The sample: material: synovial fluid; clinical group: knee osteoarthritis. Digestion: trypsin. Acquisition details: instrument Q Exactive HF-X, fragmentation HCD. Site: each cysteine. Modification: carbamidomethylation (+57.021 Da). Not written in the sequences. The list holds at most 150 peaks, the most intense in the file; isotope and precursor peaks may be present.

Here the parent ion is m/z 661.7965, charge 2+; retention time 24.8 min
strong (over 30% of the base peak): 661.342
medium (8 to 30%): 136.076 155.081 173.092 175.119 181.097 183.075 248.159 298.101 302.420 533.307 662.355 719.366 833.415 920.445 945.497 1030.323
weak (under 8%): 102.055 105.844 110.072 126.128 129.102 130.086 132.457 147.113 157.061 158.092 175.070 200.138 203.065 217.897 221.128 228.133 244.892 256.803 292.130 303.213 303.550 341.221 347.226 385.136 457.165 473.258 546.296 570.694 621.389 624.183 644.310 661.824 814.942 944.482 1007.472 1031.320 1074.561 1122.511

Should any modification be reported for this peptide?
No, there is none to report.

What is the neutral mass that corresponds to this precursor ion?
Using (m/z − 1.00728) × 2, the mass is 1321.578 Da.

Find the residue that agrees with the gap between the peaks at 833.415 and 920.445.
The separation is 87.030, consistent with serine (S) at residue mass 87.032.

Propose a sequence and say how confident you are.
EADSSNADWVTK
Match confidence: very strong
Other contenders: none found

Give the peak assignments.
147.113 [y(1)] | 248.159 [y(2)] | 347.226 [y(3)] | 533.307 [y(4)] | 719.366 [y(6)] | 833.415 [y(7)] | 920.445 [y(8)] | 1007.472 [y(9)] | 1122.511 [y(10)] | 129.102 [y(1)-H2O] | 130.086 [y(1)-NH3] | 183.075 [b(2)-H2O] | 298.101 [b(3)-H2O] | 385.136 [b(4)-H2O] | 102.055 [a(1)] | 173.092 [a(2)]